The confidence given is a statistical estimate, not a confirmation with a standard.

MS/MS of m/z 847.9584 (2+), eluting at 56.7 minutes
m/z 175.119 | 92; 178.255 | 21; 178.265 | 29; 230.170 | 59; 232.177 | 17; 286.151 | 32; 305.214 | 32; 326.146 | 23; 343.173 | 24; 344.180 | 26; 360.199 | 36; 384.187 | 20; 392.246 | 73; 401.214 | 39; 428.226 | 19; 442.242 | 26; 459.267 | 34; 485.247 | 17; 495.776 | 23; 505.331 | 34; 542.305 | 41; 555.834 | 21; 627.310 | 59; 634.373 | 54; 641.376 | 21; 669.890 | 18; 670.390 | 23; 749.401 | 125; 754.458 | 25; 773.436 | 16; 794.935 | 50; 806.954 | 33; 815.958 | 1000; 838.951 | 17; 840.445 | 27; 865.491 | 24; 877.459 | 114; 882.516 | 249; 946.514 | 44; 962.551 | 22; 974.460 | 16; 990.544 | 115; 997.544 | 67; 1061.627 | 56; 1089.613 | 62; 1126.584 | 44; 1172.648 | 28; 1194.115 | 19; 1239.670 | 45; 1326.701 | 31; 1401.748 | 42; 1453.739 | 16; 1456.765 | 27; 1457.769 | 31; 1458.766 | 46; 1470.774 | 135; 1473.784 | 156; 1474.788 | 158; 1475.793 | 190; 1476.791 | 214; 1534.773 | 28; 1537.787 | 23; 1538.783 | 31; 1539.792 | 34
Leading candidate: [+304.2071]-SLEDQLVM[+15.9949]VGQR 99%
Theoretical neutral mass: 1693.8994 Da
Precursor error: +1.7 ppm
Explained intensity: 58%
Bonds covered: 10 of 11
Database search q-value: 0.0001
Protein: Myosin-binding protein C, cardiac-type (Mybpc3, O70468)
Taxon: Mus musculus
Neutral mass: 1693.902 Da
Order taken from the database: G10-Q11
Annotation:
m/z 175.119 | 92 y1+; 178.255 | 21 n/a; 178.265 | 29 n/a; 230.170 | 59 n/a; 232.177 | 17 n/a; 286.151 | 32 y2-NH3+; 305.214 | 32 cleaved tag; 326.146 | 23 n/a; 343.173 | 24 y3-NH3+; 344.180 | 26 n/a; 360.199 | 36 y3+; 384.187 | 20 n/a; 392.246 | 73 b1+; 401.214 | 39 y7-NH3++; 428.226 | 19 n/a; 442.242 | 26 y4-NH3+; 459.267 | 34 y4+; 485.247 | 17 n/a; 495.776 | 23 n/a; 505.331 | 34 b2+; 542.305 | 41 y5-CH4SO+; 555.834 | 21 n/a; 627.310 | 59 n/a; 634.373 | 54 b3+; 641.376 | 21 y6-CH4SO+; 669.890 | 18 n/a; 670.390 | 23 n/a; 749.401 | 125 b4+; 754.458 | 25 y7-CH4SO+; 773.436 | 16 n/a; 794.935 | 50 n/a; 806.954 | 33 n/a; 815.958 | 1000 p-CH4SO++; 838.951 | 17 p-H2O++; 840.445 | 27 n/a; 865.491 | 24 n/a; 877.459 | 114 b5+; 882.516 | 249 y8-CH4SO+; 946.514 | 44 y8+; 962.551 | 22 a6+; 974.460 | 16 n/a; 990.544 | 115 b6+; 997.544 | 67 y9-CH4SO+; 1061.627 | 56 n/a; 1089.613 | 62 b7+; 1126.584 | 44 y10-CH4SO+; 1172.648 | 28 b8-CH4SO+; 1194.115 | 19 n/a; 1239.670 | 45 y11-CH4SO+; 1326.701 | 31 n/a; 1401.748 | 42 n/a; 1453.739 | 16 n/a; 1456.765 | 27 n/a; 1457.769 | 31 n/a; 1458.766 | 46 n/a; 1470.774 | 135 n/a; 1473.784 | 156 n/a; 1474.788 | 158 n/a; 1475.793 | 190 n/a; 1476.791 | 214 n/a; 1534.773 | 28 n/a; 1537.787 | 23 n/a; 1538.783 | 31 n/a; 1539.792 | 34 n/a

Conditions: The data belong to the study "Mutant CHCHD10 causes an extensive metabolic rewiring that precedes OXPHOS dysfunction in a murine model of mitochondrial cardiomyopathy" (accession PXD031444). Organism: Mus musculus. Experimental condition: material: heart. enzyme=trypsin. How were the spectra acquired? On Orbitrap Fusion Lumos, using HCD.